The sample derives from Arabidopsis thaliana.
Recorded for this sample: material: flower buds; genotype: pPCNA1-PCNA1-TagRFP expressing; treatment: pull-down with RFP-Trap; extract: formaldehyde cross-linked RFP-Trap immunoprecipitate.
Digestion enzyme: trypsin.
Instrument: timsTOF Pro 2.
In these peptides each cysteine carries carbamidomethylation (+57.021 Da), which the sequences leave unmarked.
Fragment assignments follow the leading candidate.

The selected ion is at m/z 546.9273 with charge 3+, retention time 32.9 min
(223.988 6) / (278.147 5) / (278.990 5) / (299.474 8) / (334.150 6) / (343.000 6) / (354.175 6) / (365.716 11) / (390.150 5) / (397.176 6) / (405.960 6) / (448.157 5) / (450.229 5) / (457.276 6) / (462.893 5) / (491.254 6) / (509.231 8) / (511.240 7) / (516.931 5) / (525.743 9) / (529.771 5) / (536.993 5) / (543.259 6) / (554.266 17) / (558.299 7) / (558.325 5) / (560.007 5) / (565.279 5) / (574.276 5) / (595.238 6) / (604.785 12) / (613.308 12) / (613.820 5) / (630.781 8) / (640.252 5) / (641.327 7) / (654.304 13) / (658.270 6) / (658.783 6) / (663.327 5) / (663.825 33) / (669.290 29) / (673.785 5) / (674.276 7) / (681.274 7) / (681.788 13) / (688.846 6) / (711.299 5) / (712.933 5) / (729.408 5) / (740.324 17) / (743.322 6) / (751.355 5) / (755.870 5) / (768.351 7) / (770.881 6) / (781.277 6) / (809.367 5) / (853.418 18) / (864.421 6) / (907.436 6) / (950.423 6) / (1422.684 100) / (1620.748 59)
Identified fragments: 397.176 b4-18 | 450.229 b8^2 | 491.254 y8^2 | 543.259 b10^2 | 554.266 y4 | 640.252 b6-18 | 658.270 b6 | 663.327 y11^2 | 669.290 y5 | 740.324 y6 | 768.351 b7-18 | 853.418 y7 | 1422.684 y12
Suggested sequence: ESPTQDKIADFEMK 99%
Calculated mass: 1637.7607 Da
Precursor error: -0.4 ppm
Intensity explained: 36%
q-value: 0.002
Specificity: one end was not made by the enzyme
Residues the ladder does not order: E1-S2, T4-D6, F11-K14